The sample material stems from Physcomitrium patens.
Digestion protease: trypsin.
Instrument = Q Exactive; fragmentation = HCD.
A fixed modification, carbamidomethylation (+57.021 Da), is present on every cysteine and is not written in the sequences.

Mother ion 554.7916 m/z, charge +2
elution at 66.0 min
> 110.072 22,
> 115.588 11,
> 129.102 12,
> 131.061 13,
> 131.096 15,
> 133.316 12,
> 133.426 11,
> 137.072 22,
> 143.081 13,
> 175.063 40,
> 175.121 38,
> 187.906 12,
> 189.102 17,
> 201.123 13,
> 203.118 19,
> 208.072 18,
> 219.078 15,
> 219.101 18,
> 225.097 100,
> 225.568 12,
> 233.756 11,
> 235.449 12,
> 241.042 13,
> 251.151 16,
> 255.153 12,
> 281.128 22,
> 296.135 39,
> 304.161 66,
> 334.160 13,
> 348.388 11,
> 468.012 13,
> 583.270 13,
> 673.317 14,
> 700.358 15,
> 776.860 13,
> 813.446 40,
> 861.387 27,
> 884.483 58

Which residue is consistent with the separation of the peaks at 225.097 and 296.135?
With a residue mass of 71.037, alanine (A) matches the gap of 71.038.

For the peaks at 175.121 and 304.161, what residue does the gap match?
The step is 129.040; glutamate (E) has residue mass 129.043 and matches it.

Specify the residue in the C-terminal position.
Residue: arginine (R).

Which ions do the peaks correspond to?
b2	225.097
y2	304.161
y8	884.483
y7	813.446
b3	296.135
y1	175.121
H immonium	110.072
y6	700.358

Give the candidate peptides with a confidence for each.
SHALALPDER (confidence 99%)

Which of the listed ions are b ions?
b2 and b3.